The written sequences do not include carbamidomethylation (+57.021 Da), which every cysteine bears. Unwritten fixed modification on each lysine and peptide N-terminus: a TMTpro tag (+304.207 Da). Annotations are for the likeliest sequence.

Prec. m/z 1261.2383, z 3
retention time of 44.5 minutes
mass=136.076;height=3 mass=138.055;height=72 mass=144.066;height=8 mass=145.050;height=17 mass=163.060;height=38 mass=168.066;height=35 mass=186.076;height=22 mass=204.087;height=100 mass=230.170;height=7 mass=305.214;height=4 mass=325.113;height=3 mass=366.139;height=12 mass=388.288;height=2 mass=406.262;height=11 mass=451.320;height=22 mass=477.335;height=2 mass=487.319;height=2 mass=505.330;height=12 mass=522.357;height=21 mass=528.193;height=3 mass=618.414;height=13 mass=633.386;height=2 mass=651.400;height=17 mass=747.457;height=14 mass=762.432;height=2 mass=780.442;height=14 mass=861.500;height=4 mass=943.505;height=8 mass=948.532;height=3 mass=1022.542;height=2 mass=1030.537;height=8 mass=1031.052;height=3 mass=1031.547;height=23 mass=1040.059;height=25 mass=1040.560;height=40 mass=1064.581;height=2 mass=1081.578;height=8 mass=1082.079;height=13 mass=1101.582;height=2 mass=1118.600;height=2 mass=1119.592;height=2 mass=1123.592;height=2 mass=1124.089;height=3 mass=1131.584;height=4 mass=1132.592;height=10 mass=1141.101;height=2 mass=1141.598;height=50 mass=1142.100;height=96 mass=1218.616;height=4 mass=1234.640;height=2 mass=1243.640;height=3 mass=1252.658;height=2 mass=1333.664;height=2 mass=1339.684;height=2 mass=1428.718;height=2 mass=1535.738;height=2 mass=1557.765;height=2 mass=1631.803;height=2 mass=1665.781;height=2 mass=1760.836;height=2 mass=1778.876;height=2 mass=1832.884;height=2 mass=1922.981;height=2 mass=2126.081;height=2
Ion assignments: 451.320 = y1 +K, 522.357 = y2 +A, 651.400 = y3 +E, 780.442 = y4 +E, 943.505 = y5 +Y, 1030.537 = y6 +S, 1131.584 = y7 +T, 1218.616 = y8 +S, 406.262 = b1 +T, 505.330 = b2 +V, 618.414 = b3 +L, 747.457 = b4 +E, 861.500 = b5 +N, 948.532 = b6 +S, 1428.718 = b10, 1557.765 = b11 +E, 633.386 = y3-H2O, 762.432 = y4-H2O, 487.319 = b2-H2O, 1118.600 = b8-H2O, 1119.592 = b8-NH3, 477.335 = a2, 138.055 = HexNAc fragment, 144.066 = HexNAc fragment, 168.066 = HexNAc-2H2O, 186.076 = HexNAc-H2O, 204.087 = HexNAc, 366.139 = HexHexNAc, 528.193 = Hex2HexNAc, 1040.059 = Y0^2+, 1141.598 = Y1^2+, 136.076 = immonium Y, 305.214 = whole tag, 1040.560 = Y0^2+ isotope, 1142.100 = Y1^2+ isotope
Best candidate: TVLEN[Glycan:HexNAc2Hex8]STSYEEAK (90%)
Modified residues: an N-glycan of composition HexNAc2Hex8 on N5; Molecular formula: C142[13C]14H255N19[15N]4O82; Precursor error: +2.3 ppm; Intensity explained: 80%; Bond coverage: 12 of 12; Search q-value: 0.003; Stretches of unproven order: none

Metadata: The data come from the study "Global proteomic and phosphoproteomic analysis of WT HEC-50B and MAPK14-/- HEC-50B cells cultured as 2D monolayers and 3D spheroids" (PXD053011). Species: Homo sapiens. Sample details: strain: HEC-50B; material: cells; time: 12 days culture; extract: phosphopeptides (Fe-NTA enrichment); mixed conditions: wild type and MAPK14 knockout, 2D monolayer and 3D spheroid; fraction: 3. The sample was digested using trypsin. Instrument = Orbitrap Exploris 480; fragmentation = HCD.